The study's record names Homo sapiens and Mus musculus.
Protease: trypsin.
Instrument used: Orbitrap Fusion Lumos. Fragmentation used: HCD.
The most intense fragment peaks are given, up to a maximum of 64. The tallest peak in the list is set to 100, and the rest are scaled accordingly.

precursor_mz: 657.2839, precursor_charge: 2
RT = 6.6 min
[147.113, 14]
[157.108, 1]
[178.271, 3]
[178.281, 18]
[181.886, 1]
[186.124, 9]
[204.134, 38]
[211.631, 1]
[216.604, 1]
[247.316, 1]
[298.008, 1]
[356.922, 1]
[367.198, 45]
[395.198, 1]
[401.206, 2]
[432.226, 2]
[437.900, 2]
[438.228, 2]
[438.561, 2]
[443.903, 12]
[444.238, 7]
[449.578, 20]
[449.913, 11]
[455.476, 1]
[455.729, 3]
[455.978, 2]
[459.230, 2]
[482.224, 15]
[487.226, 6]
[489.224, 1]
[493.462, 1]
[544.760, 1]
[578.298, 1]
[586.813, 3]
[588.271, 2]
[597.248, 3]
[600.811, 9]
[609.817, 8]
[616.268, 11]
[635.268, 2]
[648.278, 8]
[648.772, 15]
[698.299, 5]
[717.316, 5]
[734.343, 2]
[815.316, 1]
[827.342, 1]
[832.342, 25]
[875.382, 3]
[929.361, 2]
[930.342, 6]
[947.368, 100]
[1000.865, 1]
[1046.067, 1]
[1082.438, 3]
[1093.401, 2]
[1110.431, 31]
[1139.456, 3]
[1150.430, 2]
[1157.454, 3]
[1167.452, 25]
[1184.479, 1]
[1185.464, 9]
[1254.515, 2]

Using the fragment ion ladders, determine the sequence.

The precursor m/z of 657.2839 at charge 2+ translates to a neutral mass of 1312.553 Da.

The y-ion series, read from the C-terminus, with a start of 19.018 (water plus a proton):
y1 147.113: +128.095 = K
y2 204.134: +57.021 = G
y3 367.198: +163.064 = Y
y4 482.224: +115.026 = D
y5 597.248: +115.024 = D
y6 698.299: +101.051 = T
y7 827.342: +129.043 = E
y 1157.454: +330.112 = an unassigned stretch
End of the y ladder to MH+: 156.11 = R

b-ion series, N-terminus onward, starting at 1.007 (a proton):
b 487.226: +486.219 = an unassigned stretch
b 616.268: +129.042 = E
b 717.316: +101.048 = T
b 832.342: +115.026 = D
b 947.368: +115.026 = D
b 1110.431: +163.063 = Y
b 1167.452: +57.021 = G
Step from the last b ion to MH+ less water: 128.10 = K

These steps get as far as R[330.112]ETDDYGK, leaving the gaps open.

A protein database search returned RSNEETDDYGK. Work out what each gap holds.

Gap 330.112 -> SNE (330.118)
The peptide's calculated mass is 1312.553 Da.

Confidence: high
Ion assignments:
  147.113 y1+
  186.124 y2-H2O+
  204.134 y2+
  367.198 y3+
  459.230 a4+
  482.224 y4+
  487.226 b4+
  588.271 a5+
  597.248 y5+
  616.268 b5+
  648.278 parent-H2O++
  648.772 parent-NH3++
  698.299 y6+
  717.316 b6+
  815.316 b7-NH3+
  827.342 y7+
  832.342 b7+
  929.361 b8-H2O+
  930.342 b8-NH3+
  947.368 b8+
  1082.438 a9+
  1093.401 b9-NH3+
  1110.431 b9+
  1139.456 y10-H2O+
  1150.430 b10-NH3+
  1157.454 y10+
  1167.452 b10+